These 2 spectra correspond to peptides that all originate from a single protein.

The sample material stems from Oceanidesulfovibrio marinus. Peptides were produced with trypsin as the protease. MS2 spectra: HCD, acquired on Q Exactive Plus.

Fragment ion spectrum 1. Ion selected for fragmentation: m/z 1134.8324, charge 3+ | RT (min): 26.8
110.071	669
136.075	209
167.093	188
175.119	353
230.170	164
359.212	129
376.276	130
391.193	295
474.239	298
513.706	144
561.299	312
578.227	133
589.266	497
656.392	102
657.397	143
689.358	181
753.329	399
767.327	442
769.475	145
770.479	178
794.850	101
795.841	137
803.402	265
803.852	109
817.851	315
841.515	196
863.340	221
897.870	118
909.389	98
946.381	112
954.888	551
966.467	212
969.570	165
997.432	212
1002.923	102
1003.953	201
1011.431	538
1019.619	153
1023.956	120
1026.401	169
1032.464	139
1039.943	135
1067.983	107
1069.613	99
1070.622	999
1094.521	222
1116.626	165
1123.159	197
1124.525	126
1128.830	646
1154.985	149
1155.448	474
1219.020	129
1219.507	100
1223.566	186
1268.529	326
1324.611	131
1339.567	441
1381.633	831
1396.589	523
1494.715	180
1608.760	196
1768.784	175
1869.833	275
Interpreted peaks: 1381.63 (y(12)+), 110.07 (immonium H), 1128.83 (precursor-H2O+++), 954.89 (b(14)++), 1011.43 (b(15)++), 1396.59 (b(10)+), 589.27 (b(3)+), 1155.45 (b(7)+), 767.33 (b(11)++), 1339.57 (b(9)+), 175.12 (y(1)+), 1268.53 (b(8)+), 817.85 (b(12)++), 561.30 (y(5)+), 474.24 (b(2)+), 391.19 (y(3)+), 1869.83 (y(16)+), 803.40 (y(7)+), 1094.52 (y(9)+), 863.34 (b(5)+), 966.47 (y(8)+), 136.08 (immonium Y), 1003.95 (y(17)++), 1608.76 (y(14)+), 1223.57 (y(10)+), 689.36 (y(6)+), 1494.72 (y(13)+), 1768.78 (y(15)+), 1026.40 (b(6)+), 230.17 (tag ion), 1154.99 (b(18)++), 1032.46 (y(18)++), 1039.94 (b(16)++), 1324.61 (y(11)+), 1219.02 (b(19)++), 359.21 (b(1)+), 1124.53 (y(20)++), 1023.96 (y(18)-NH3++), 897.87 (b(13)++), 946.38 (b(14)-NH3++), 1067.98 (y(19)++), 1002.92 (b(15)-NH3++)
Putative peptide: [TMT6plex]-EN[Deamidated]DC[Carbamidomethyl]NYELAGHTC[Carbamidomethyl]NIGTEQYNQGLSER
Match confidence: secure

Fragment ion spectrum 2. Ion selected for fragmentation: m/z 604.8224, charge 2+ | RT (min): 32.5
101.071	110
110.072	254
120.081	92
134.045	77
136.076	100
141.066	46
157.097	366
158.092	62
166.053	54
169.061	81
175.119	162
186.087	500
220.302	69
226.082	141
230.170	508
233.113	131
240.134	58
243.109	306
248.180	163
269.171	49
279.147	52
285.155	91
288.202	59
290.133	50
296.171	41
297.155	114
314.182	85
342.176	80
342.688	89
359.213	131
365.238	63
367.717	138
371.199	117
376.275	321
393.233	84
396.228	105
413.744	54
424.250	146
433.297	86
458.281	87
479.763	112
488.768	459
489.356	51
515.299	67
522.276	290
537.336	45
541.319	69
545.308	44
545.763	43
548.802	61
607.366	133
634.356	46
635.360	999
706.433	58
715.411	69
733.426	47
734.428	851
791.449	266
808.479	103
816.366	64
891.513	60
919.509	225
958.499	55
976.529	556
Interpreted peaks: 635.36 (b(3)+), 734.43 (b(4)+), 976.53 (b(7)+), 230.17 (tag ion), 243.11 (GQG internal), 522.28 (b(2)+), 791.45 (b(5)+), 919.51 (b(6)+), 607.37 (a(3)+), 233.11 (y(2)+), 359.21 (b(1)+), 101.07 (immonium Q), 136.08 (immonium Y), 285.16 (VGQ internal), 342.18 (VGQG internal), 134.05 (y(1)+), 891.51 (a(6)+), 706.43 (a(4)+), 290.13 (y(3)+)
Putative peptide: [TMT6plex]-EYLVGQGVD
Match confidence: secure

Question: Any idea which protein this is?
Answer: OmpA-like domain-containing protein (DQK91_12675, A0A6P1ZG84).

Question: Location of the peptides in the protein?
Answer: ENDCNYELAGHTCNIGTEQYNQGLSER (263-289), EYLVGQGVD (296-304).

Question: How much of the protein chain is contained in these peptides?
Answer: 36 of 340 residues covered (11%).